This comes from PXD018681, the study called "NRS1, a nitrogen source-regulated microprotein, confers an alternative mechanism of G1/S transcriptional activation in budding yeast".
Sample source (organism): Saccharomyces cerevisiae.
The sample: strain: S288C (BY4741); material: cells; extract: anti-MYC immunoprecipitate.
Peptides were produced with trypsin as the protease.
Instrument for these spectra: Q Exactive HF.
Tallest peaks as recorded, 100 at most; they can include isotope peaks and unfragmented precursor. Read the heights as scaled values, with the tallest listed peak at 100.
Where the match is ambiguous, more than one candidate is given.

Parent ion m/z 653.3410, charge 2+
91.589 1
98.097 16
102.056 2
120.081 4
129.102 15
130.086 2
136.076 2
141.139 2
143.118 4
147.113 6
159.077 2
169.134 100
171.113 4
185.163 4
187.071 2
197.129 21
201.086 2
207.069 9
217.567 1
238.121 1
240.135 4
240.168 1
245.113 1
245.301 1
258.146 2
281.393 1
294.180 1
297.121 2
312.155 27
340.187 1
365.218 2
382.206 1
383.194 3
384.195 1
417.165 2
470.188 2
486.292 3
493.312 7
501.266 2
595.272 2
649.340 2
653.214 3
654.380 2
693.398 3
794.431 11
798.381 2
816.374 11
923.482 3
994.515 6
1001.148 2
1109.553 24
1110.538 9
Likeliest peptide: [Delta:H(2)C(2)]-AVDAETAEKAFK
Match probability: 85%
Mods: an acetaldehyde adduct on the N-terminus; Calculated mass: 1304.6612 Da; Matched intensity: 73%; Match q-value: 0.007; Protein: Immunoglobulin G-binding protein G (spg, P06654); Position in protein: 316-327; Organism: Streptococcus sp.; Observed mass: 1304.667 Da
Explained peaks: imm. E 102.056, imm. F 120.081, y1-18 129.102, y1-17 130.086, y1 147.113, internal DA-28 159.077, a2 169.134, internal DA 187.071, b2 197.129, internal AE 201.086, internal EK-18 240.135, internal EK 258.146, y2 294.180, b3 312.155, y3 365.218, b4 383.194, b4 isotope 384.195, y4 493.312, b6-18 595.272, y6 693.398, y7 794.431, y8 923.482, y9 994.515, y10 1109.553